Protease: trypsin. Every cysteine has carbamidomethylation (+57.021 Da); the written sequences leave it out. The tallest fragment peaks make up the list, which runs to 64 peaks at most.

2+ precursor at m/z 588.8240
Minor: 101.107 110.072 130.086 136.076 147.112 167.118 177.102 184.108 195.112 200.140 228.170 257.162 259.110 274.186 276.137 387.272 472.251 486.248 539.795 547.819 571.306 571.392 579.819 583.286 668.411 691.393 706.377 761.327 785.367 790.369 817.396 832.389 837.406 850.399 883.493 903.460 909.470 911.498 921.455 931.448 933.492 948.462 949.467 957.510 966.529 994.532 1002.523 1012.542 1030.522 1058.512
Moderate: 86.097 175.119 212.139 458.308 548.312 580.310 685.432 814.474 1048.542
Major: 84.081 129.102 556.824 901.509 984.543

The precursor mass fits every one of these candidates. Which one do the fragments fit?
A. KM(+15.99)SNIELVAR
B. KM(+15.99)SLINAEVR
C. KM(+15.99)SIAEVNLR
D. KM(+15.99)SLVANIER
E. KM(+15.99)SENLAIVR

The answer is KM(+15.99)SENLAIVR, option E. A count of matched b and y ions gives 7 for A, 8 for B, 6 for C, 6 for D and 13 for E.

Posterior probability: 99%
Interpreted peaks: [(84.081, "Imm-K-17"), (86.097, "Imm-L/I"), (101.107, "a1"), (175.119, "y1"), (212.139, "b2-64"), (257.162, "y2-17"), (259.110, "b2-17"), (274.186, "y2"), (276.137, "b2"), (387.272, "y3"), (458.308, "y4"), (556.824, "precursor-64^2"), (571.392, "y5"), (579.819, "precursor-18^2"), (580.310, "precursor-17^2"), (668.411, "y6-17"), (685.432, "y6"), (790.369, "b7"), (814.474, "y7"), (883.493, "y8-18"), (901.509, "y8"), (903.460, "b8"), (984.543, "y9-64"), (1002.523, "b9"), (1030.522, "y9-18"), (1048.542, "y9")]